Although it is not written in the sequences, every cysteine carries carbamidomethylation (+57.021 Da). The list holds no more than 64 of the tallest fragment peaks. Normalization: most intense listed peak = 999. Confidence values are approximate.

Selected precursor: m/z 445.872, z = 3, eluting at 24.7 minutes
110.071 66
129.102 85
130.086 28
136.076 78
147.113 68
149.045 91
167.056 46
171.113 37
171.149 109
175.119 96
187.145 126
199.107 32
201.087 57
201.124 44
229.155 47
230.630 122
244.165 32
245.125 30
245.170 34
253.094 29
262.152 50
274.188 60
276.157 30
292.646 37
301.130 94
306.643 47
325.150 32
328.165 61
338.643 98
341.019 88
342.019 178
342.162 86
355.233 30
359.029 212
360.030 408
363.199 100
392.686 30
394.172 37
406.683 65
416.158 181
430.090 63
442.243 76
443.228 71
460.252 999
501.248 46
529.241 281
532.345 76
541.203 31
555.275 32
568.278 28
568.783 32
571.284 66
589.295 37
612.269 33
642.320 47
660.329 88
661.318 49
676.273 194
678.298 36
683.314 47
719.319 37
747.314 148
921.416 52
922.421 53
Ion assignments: 110.07 = imm(H), 136.08 = imm(Y), 171.11 = int. PT-CO, 175.12 = y1, 199.11 = int. PT, 201.09 = int. AE, 230.63 = y4^2+, 245.13 = y2-NH3, 253.09 = int. HD, 262.15 = y2, 301.13 = b2, 338.64 = b5^2+, 363.20 = y3, 416.16 = b3, 442.24 = y4-H2O, 443.23 = y4-NH3, 460.25 = y4, 501.25 = a4, 529.24 = b4, 571.28 = y5-H2O, 589.30 = y5, 642.32 = y6-H2O, 660.33 = y6, 676.27 = b5, 683.31 = b6-CH4SO, 719.32 = a6, 747.31 = b6
Peptide call: YHDIM[+15.9949]AEPTSR
Confidence: high
Mods: oxidation on M5
Elemental formula: C56H86N16O20S
Theoretical neutral mass: 1334.5925 Da
Cleavages seen: 9 of 10
Protein match: Alcohol dehydrogenase 8a (adh8a, Q6P0S5)
Protein positions: 120-130
Organism: Danio rerio
Order not shown by the fragments: Y1-H2

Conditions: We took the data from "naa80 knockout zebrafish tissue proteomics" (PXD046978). The material is from Danio rerio. Experimental condition: material: gut; genotype: wild type. The digestion used trypsin. Spectra from Orbitrap Exploris 480, fragmentation method HCD.